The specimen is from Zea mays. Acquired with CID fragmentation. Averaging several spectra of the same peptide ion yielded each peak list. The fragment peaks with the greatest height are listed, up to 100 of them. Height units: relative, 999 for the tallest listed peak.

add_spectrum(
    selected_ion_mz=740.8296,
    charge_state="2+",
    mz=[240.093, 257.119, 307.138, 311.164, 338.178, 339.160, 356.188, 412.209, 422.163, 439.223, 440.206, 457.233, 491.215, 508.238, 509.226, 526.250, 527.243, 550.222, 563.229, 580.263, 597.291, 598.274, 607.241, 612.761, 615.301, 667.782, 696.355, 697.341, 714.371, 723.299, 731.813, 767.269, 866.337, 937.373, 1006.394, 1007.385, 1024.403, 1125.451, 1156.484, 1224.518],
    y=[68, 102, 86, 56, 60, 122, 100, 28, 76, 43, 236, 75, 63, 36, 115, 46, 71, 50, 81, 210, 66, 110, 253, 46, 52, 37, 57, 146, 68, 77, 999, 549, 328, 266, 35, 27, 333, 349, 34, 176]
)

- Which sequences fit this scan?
  QQVTSAVC[Carbamidomethyl]GQDC[Carbamidomethyl]K (prob. 99%)

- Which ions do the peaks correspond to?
  240.093	b2-NH3
257.119	b2
307.138	y2
338.178	b3-H2O
339.160	b3-NH3
356.188	b3
422.163	y3
439.223	b4-H2O
440.206	b4-NH3
457.233	b4
526.250	b5-H2O
527.243	b5-NH3
550.222	y4
563.229	y10^2
597.291	b6-H2O
598.274	b6-NH3
607.241	y5
612.761	y11^2
615.301	b6
667.782	y12-H2O^2
696.355	b7-H2O
697.341	b7-NH3
714.371	b7
731.813	precursor-H2O^2
767.269	y6
866.337	y7
937.373	y8
1006.394	y9-H2O
1007.385	y9-NH3
1024.403	y9
1125.451	y10
1156.484	b11-H2O
1224.518	y11

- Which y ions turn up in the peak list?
  y2, y3, y4, y5, y6, y7, y8, y9, y10 and y11.

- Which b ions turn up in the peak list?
  b2, b3, b4, b6 and b7.

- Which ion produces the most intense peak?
  m/z 731.813, ion precursor-H2O^2, the whole peptide after loss of water.